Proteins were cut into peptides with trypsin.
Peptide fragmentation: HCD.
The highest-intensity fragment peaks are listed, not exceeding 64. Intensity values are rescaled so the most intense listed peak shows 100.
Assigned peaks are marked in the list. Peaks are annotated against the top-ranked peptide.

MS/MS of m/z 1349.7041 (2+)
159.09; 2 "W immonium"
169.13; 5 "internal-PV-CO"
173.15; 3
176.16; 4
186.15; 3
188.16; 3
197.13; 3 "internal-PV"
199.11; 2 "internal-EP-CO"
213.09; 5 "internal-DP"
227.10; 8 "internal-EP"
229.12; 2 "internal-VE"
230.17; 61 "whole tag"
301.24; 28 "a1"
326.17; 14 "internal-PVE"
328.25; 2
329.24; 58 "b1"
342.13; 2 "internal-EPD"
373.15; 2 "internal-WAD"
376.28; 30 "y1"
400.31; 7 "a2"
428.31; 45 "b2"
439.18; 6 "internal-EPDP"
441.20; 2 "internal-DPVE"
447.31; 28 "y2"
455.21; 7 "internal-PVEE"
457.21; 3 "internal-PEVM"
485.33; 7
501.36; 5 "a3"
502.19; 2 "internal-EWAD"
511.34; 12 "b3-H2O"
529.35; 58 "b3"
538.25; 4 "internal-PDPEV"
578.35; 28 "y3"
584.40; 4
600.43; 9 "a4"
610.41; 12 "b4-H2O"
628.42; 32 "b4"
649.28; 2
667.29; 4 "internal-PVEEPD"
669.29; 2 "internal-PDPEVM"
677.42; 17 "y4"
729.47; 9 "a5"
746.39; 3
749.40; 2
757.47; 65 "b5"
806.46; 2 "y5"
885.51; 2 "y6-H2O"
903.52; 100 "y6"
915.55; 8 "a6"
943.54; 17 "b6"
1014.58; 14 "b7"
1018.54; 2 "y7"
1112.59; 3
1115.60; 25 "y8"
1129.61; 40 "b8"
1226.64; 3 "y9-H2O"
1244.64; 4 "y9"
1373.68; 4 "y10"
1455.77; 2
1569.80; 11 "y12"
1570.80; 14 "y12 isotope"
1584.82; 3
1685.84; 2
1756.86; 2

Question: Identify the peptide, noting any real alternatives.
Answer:
  (tmt)-VVTVEWADPVEEPDPEVMAK(tmt): 99%

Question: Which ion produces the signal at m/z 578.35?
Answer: The annotation at m/z 578.35 is y3, which stands for the last 3 residues (MAK), charge 1+.

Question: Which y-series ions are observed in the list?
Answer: y1, y2, y3, y4, y5, y6, y7, y8, y9, y10 and y12.

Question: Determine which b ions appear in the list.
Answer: b1, b2, b3, b4, b5, b6, b7 and b8.

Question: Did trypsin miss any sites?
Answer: None present.